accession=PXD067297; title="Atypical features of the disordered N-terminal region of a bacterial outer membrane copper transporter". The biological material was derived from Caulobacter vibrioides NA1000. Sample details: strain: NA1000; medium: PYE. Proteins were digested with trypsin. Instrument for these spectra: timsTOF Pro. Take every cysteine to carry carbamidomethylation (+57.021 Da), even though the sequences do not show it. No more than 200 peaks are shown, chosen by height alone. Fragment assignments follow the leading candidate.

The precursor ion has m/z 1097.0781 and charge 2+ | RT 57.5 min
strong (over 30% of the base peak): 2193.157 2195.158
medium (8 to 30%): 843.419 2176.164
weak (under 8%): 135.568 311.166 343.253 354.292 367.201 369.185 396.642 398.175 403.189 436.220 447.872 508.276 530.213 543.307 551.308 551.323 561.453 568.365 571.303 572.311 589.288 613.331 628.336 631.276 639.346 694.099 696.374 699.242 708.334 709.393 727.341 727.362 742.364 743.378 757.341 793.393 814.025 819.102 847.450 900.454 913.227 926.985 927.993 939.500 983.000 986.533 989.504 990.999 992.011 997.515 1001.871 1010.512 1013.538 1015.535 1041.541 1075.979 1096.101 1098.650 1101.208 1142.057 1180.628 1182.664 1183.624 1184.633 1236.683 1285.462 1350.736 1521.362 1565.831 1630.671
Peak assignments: 367.201 (y3), 551.323 (y5), 571.303 (b6), 628.336 (b7), 709.393 (y7), 742.364 (b8), 843.419 (b9), 847.450 (y18(2+)), 900.454 (b10), 939.500 (y9), 990.999 (y21(2+)), 1013.538 (b11), 1180.628 (y12), 1183.624 (b13), 1184.633 (b13+i), 1236.683 (b14-H2O), 1350.736 (y14), 1565.831 (y16), 2193.157 (p)
Proposed peptides: {"IVEGTAGNTGIGLAMVASALGYK": "high"}
Modified residues: none
Molecular formula: C96H161N25O31S
Mass error: -4.3 ppm
Explained intensity: 47%
Bonds covered: 13 of 22
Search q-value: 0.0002
Source protein: Cysteine synthase (CCNA_01493, A0A0H3C9I7)
Measured neutral mass: 2192.142 Da